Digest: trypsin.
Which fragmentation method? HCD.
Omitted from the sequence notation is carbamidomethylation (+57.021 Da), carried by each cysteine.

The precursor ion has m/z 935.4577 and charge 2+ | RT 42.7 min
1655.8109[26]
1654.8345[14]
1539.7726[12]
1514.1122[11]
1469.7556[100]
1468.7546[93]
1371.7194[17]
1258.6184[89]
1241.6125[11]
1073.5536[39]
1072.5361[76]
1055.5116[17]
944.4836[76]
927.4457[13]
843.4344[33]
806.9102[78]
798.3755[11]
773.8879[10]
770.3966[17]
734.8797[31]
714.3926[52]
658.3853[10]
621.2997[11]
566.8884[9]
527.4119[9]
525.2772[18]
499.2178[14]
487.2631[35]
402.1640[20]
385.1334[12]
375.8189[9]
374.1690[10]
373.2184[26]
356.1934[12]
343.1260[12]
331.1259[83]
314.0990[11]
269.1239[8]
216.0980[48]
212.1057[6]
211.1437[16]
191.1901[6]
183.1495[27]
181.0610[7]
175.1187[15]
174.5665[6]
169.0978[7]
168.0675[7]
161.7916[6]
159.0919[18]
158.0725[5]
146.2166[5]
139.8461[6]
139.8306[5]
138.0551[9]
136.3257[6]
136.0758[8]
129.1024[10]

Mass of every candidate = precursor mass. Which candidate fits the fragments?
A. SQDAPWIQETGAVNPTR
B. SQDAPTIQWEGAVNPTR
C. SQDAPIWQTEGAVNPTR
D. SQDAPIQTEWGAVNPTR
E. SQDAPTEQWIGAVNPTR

SQDAPIWQTEGAVNPTR, choice C. How many b and y ions does each candidate match? 17 for A, 15 for B, 19 for C, 15 for D and 14 for E.

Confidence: high, 99%
Ions assigned: Imm-W (159.09), AP internal (169.10), y1 (175.12), PI-CO internal (183.15), PI internal (211.14), b2 (216.10), b3-NH3 (314.10), b3 (331.13), y3-NH3 (356.19), y3 (373.22), a4 (374.17), b4-NH3 (385.13), b4 (402.16), y4 (487.26), b5 (499.22), y11-NH3^2 (621.30), y7 (714.39), y13^2 (734.88), y14^2 (770.40), b7 (798.38), y8 (843.43), y9-NH3 (927.45), y9 (944.48), y10-NH3 (1055.51), y10 (1072.54), y11-NH3 (1241.61), y11 (1258.62), y12 (1371.72), y13 (1468.75), y13 iso1 (1469.76), y14 (1539.77), y15 (1654.83)